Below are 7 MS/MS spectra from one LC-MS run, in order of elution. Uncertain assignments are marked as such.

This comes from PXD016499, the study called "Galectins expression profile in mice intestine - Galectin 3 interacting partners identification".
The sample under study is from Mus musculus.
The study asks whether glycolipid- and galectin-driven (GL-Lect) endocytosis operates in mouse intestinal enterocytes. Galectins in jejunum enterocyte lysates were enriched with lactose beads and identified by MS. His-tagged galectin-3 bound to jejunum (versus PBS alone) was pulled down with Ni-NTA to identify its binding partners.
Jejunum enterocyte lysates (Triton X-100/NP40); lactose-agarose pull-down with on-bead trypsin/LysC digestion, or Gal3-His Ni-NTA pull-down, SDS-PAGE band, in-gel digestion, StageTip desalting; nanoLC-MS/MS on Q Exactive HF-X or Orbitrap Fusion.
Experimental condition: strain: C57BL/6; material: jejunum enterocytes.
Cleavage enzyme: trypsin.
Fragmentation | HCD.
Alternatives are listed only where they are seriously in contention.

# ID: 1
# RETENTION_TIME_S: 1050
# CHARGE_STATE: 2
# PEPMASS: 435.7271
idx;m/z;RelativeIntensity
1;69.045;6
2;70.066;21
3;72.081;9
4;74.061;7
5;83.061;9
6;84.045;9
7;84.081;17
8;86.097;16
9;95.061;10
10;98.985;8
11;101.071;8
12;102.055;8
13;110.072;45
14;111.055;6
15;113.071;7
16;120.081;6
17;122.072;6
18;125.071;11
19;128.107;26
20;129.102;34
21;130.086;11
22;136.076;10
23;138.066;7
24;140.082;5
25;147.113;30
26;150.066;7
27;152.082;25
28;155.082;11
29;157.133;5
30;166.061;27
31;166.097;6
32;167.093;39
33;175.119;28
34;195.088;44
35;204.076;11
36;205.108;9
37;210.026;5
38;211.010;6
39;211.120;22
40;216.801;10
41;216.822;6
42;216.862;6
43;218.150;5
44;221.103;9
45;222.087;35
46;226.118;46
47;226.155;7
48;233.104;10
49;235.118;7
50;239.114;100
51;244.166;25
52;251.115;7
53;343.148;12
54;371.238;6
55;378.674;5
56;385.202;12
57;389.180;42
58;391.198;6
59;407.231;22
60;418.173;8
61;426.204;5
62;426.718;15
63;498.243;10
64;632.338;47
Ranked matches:
- THPQYPK (prob. 0.95)
Mods: none | Source protein: Hexokinase HKDC1 (Hkdc1, Q91W97)
Peak assignments: 70.066 = Imm-P | 74.061 = a(1) | 84.045 = Imm-Q-NH3 | 84.081 = Imm-K-NH3 | 101.071 = Imm-Q | 110.072 = Imm-H | 129.102 = y(1)-H2O | 130.086 = y(1)-NH3 | 136.076 = Imm-Y | 147.113 = y(1) | 211.120 = a(2) | 221.103 = b(2)-H2O | 226.155 = y(2)-H2O | 239.114 = b(2) | 244.166 = y(2) | 385.202 = y(6)^2 | 389.180 = int PQY | 407.231 = y(3) | 426.718 = parent-H2O^2 | 632.338 = y(5)

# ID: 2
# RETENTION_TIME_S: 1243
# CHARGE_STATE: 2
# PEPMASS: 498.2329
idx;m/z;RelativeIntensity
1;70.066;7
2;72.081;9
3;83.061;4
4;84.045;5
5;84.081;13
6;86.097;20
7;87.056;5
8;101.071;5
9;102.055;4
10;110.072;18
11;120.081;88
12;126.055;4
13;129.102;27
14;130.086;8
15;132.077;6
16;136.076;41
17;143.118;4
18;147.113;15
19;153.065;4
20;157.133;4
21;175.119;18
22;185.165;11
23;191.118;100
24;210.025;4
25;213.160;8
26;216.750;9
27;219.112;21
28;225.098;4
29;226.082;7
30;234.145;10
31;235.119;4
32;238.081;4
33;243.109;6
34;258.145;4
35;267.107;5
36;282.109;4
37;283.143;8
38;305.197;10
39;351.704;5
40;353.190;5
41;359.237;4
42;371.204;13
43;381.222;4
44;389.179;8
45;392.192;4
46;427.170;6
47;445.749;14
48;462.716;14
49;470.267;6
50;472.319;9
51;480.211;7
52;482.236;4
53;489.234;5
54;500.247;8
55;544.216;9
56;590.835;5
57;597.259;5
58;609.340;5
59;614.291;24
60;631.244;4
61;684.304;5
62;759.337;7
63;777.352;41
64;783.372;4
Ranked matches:
- AFYNEHSK (prob. 0.99)
Mods: none | Source protein: Integrin alpha-X (Itgax, Q9QXH4)
Peak assignments: 84.045 = Imm-E-H2O | 84.081 = Imm-K-NH3 | 87.056 = Imm-N | 102.055 = Imm-E | 110.072 = Imm-H | 120.081 = Imm-F | 129.102 = y(1)-H2O | 130.086 = y(1)-NH3 | 136.076 = Imm-Y | 147.113 = y(1) | 191.118 = a(2) | 219.112 = b(2) | 225.098 = int HS | 234.145 = y(2) | 267.107 = int EH | 353.190 = y(3)-H2O | 371.204 = y(3) | 389.179 = y(6)^2 | 462.716 = y(7)^2 | 482.236 = y(4)-H2O | 489.234 = parent-H2O^2 | 500.247 = y(4) | 544.216 = int YNEH | 597.259 = y(5)-NH3 | 614.291 = y(5) | 759.337 = y(6)-H2O | 777.352 = y(6)

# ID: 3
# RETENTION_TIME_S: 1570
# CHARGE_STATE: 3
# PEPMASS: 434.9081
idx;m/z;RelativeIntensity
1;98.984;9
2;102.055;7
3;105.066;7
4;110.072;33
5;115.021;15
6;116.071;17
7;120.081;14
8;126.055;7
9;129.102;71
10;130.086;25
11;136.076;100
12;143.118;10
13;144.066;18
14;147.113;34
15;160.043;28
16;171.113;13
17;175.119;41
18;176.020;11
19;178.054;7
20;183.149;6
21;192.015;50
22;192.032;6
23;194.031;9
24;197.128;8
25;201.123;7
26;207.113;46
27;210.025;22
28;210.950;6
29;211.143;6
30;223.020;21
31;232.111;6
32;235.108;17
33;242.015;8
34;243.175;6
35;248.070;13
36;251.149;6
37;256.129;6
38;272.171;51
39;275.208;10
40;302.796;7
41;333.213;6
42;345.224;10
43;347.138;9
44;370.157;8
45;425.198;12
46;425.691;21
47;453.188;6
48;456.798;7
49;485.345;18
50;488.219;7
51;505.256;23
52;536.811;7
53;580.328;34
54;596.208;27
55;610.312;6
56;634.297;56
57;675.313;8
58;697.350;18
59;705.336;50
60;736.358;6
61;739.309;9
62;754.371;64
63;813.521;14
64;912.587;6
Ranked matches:
- (ac)-TSC(cam)VAKEPIKK (prob. 0.99)
Mods: acetylation on the N-terminus and carbamidomethylation on C3 | Source protein: Aspartoacylase (Aspa, Q8R3P0)
Peak assignments: 102.055 = Imm-E | 116.071 = a(1) | 129.102 = y(1)-H2O | 130.086 = y(1)-NH3 | 144.066 = b(1) | 147.113 = y(1) | 243.175 = y(4)^2 | 275.208 = y(2) | 456.798 = y(8)^2 | 485.345 = y(4) | 536.811 = y(9)^2 | 580.328 = y(10)^2 | 813.521 = y(7) | 912.587 = y(8)

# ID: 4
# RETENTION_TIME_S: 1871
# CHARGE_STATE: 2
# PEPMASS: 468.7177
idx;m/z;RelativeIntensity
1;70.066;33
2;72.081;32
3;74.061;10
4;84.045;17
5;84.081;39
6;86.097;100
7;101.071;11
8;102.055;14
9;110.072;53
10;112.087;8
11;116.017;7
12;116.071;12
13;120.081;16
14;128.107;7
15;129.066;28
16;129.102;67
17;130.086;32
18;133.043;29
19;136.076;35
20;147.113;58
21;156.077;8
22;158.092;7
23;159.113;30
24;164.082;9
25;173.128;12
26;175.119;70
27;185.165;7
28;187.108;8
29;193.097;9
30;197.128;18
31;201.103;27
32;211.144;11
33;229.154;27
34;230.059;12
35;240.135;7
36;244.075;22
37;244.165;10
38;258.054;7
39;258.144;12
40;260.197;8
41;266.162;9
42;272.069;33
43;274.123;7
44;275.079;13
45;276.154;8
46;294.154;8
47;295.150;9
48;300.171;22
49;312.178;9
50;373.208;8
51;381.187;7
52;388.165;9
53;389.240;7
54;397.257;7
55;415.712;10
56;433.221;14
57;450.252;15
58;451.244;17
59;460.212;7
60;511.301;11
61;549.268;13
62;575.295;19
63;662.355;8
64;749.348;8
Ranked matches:
- C(cam)NIC(cam)IEK (prob. 0.99)
Mods: carbamidomethylation on C1 and carbamidomethylation on C4 | Source protein: E3 ubiquitin-protein ligase ARIH2 (Arih2, Q9Z1K6)
Peak assignments: 84.045 = Imm-E-H2O | 84.081 = Imm-K-NH3 | 86.097 = Imm-L/I | 102.055 = Imm-E | 129.102 = y(1)-H2O | 130.086 = y(1)-NH3 | 133.043 = a(1) | 147.113 = y(1) | 258.054 = b(2)-NH3 | 258.144 = y(2)-H2O | 275.079 = b(2) | 276.154 = y(2) | 388.165 = b(3) | 389.240 = y(3) | 549.268 = y(4) | 662.355 = y(5)

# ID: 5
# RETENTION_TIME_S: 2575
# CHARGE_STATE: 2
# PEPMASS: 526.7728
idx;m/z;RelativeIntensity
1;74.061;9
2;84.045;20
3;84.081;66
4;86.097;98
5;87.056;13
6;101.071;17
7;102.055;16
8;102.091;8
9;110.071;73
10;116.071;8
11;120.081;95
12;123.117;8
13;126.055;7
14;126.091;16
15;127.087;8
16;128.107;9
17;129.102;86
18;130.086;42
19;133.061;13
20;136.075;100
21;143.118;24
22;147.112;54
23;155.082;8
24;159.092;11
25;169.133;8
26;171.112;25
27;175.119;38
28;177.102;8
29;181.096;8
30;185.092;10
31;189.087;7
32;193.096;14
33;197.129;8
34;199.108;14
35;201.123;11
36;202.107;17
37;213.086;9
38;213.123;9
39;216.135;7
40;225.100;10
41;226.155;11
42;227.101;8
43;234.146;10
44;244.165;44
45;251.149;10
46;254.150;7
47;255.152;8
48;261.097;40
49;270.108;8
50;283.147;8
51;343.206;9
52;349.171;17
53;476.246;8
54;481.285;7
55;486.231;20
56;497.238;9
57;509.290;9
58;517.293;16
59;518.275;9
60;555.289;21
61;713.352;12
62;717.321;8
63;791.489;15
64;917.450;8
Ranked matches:
- TPEGLPDAPR (prob. 0.75)
Peak assignments: 74.061 = a(1) | 84.045 = Imm-E-H2O | 86.097 = Imm-L/I | 102.055 = Imm-E | 171.112 = a(2) | 175.119 = y(1) | 181.096 = b(2)-H2O | 199.108 = b(2) | 343.206 = y(3) | 476.246 = y(9)^2 | 555.289 = y(5)

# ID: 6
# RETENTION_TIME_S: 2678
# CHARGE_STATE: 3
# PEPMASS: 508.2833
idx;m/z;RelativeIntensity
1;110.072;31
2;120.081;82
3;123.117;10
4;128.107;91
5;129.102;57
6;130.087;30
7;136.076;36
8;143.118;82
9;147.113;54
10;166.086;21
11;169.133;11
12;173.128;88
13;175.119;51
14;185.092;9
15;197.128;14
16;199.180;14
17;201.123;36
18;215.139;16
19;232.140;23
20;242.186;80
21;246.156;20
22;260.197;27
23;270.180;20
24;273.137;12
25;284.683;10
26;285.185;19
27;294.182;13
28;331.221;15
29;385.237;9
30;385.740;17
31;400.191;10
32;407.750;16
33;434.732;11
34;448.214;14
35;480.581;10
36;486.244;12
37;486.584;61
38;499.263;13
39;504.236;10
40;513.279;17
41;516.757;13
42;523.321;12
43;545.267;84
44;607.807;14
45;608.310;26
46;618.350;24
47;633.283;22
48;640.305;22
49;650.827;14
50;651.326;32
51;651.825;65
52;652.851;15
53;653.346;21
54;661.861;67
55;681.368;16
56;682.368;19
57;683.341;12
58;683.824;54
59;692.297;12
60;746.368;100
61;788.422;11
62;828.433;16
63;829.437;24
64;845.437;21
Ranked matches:
- TVSPLLHLSEDRR (prob. 0.90)
Mods: none | Source protein: B box and SPRY domain-containing protein (Bspry, Q80YW5)
Peak assignments: 110.072 = Imm-H | 173.128 = a(2) | 175.119 = y(1) | 201.123 = b(2) | 331.221 = y(2) | 513.279 = y(8)^2 | 618.350 = y(10)^2 | 653.346 = y(11)-NH3^2 | 661.861 = y(11)^2

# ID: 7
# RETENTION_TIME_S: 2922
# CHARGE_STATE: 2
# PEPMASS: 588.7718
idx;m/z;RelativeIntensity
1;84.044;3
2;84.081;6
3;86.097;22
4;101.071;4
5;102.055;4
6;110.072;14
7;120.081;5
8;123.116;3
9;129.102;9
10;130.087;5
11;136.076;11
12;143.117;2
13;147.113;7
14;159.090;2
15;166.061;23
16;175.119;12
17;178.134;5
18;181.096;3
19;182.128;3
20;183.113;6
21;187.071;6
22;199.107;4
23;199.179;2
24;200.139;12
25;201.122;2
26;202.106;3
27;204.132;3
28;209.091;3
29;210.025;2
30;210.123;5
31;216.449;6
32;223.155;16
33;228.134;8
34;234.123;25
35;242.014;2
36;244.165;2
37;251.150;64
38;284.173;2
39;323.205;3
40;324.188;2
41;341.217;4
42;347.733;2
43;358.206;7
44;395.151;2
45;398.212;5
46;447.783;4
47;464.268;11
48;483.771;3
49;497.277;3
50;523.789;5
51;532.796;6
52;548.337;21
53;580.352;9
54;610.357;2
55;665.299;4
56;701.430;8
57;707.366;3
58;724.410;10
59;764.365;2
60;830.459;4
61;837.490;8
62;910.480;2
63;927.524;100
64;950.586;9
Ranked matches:
- EPGEVC(cam)FPGGK (prob. 0.90)
Mods: carbamidomethylation on C6 | Source protein: Peroxisomal coenzyme A diphosphatase NUDT7 (Nudt7, Q99P30)
Peak assignments: 84.044 = Imm-E-H2O | 84.081 = Imm-K-NH3 | 102.055 = a(1) | 120.081 = Imm-F | 129.102 = y(1)-H2O | 130.087 = y(1)-NH3 | 147.113 = y(1) | 199.107 = a(2) | 204.132 = y(2) | 209.091 = b(2)-H2O | 358.206 = y(4) | 395.151 = b(4)-H2O | 665.299 = y(6) | 764.365 = y(7)
Probable second peptide in the scan: QVIINLVNHK/2 at m/z 589.36, with 228.134 = b(2) | 341.217 = b(3) | 398.212 = y(3) | 497.277 = y(4) | 610.357 = y(5) | 837.490 = y(7)